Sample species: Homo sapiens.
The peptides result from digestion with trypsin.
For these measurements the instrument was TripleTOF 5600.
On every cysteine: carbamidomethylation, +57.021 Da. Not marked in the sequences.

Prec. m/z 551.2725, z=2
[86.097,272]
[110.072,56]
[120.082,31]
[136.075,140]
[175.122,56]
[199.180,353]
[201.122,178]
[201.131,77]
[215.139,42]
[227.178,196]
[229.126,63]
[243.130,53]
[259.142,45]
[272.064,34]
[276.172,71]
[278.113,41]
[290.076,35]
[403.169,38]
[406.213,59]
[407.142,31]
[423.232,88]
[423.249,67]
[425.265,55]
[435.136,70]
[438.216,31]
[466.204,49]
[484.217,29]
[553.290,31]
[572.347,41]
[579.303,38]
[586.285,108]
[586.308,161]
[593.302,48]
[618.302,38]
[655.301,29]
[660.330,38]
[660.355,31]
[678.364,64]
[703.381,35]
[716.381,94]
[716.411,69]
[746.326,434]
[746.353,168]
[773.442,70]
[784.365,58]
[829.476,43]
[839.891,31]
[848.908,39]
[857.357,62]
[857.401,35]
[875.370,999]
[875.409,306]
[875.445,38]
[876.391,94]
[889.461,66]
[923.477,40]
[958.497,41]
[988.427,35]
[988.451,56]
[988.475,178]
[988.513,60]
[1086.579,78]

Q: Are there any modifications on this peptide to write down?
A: Nope.

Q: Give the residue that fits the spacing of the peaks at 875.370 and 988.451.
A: Spacing 113.081 -> leucine or isoleucine (L/I), residue mass 113.084.

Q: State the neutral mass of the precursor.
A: 1100.530 Da, where the mass equals 2 times (m/z − 1.00728).

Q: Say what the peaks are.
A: 175.122 is y1, 423.232 is y3, 586.308 is y4, 746.326 is y5, 875.370 is y6, 988.451 is y7, 227.178 is b2, 259.142 is y2-NH3, 406.213 is y3-NH3, 857.357 is y6-H2O, 199.180 is a2, 86.097 is Imm-L/I, 120.082 is Imm-F, 136.075 is Imm-Y

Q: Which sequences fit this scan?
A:
#1 LLECYFTR | very strong, 99%

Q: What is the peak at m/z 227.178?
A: Peak m/z 227.178 -> b2: the first 2 residues (LL), charge 1+.

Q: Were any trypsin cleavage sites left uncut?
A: Zero missed sites.

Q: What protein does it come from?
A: E3 ubiquitin-protein ligase HUWE1 (HUWE1, Q7Z6Z7), residues 4123 to 4130.

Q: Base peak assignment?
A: m/z 875.370: y6, the last 6 residues (ECYFTR), charge 1+.